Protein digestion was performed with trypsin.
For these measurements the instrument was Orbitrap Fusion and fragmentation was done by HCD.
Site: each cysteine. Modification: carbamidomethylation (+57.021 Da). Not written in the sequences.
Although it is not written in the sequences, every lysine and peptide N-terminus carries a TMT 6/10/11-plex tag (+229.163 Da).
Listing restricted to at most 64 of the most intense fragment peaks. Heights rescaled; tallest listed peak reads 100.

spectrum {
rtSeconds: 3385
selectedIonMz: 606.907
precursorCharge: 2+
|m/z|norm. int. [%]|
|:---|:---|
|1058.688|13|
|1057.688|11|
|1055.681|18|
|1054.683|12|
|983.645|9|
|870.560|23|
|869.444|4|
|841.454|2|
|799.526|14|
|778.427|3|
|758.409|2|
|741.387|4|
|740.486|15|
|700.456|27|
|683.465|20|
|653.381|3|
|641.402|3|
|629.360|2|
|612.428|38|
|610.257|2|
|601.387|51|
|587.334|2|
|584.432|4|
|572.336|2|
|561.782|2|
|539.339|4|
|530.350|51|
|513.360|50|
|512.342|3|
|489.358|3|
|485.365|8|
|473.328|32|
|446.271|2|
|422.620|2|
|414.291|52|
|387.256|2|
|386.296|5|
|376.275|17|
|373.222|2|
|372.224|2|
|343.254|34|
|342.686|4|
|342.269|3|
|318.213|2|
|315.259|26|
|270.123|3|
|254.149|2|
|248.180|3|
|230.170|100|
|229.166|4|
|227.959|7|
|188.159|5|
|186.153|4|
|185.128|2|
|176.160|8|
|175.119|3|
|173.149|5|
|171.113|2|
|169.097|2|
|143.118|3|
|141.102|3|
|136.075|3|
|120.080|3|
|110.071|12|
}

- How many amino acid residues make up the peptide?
  A total of 8 residues.

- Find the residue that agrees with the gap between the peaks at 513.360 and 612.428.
  Gap: 99.068 | Match: valine (V) | Residue mass: 99.068

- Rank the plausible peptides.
  IAVVAGPK (confident, 99%)

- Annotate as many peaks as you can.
  143.118: internal AV-CO, 171.113: internal AV, 230.170: whole tag, 315.259: a1, 343.254: b1, 376.275: y1, 386.296: a2, 414.291: b2, 473.328: y2, 485.365: a3, 512.342: y3-H2O, 513.360: b3, 530.350: y3, 584.432: a4, 601.387: y4, 612.428: b4, 683.465: b5, 700.456: y5, 740.486: b6, 799.526: y6, 870.560: y7

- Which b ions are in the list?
  b1, b2, b3, b4, b5 and b6.

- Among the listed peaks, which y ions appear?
  y1, y2, y3, y4, y5, y6 and y7.

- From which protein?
  Innexin inx2 (Inx2, Q9V427), residues 290 to 297.